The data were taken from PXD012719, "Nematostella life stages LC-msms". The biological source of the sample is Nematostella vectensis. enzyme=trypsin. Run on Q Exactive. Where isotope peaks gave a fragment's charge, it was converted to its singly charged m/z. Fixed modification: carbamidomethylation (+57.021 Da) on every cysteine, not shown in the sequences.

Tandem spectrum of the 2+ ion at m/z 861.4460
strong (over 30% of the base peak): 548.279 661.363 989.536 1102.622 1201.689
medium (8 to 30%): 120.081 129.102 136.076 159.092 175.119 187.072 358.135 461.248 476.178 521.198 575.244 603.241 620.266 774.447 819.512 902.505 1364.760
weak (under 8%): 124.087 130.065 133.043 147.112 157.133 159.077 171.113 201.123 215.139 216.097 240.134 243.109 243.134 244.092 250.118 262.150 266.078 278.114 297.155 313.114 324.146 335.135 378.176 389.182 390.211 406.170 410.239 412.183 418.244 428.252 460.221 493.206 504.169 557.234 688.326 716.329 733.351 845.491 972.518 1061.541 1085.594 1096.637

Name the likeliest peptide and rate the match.
DAGNYVLSQILSAQSR
Match confidence: secure

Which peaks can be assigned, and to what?
y10: 1102.622
y9: 989.536
y11: 1201.689
y5: 548.279
y6: 661.363
b5: 521.198
y7: 774.447
y8: 902.505
imm(Y): 136.076
b4: 358.135
y1: 175.119
b2: 187.072
y4: 461.248
b6-NH3: 603.241
b6: 620.266
y12: 1364.760
y3: 390.211
y2: 262.150
a2: 159.077
b3: 244.092
b5-NH3: 504.169
int. AGNY: 406.170
int. GNY: 335.135
b7: 733.351
a5: 493.206
int. AGN: 243.109
a3: 216.097
int. VLSQ: 428.252
y9-NH3: 972.518
b7-NH3: 716.329
int. NY: 278.114
y10-NH3: 1085.594
int. NY-CO: 250.118
int. LS: 201.123

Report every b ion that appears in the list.
b2, b3, b4, b5, b6 and b7.

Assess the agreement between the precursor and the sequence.
The calculated m/z equals 861.4445; accordingly, the error equals +1.8 ppm.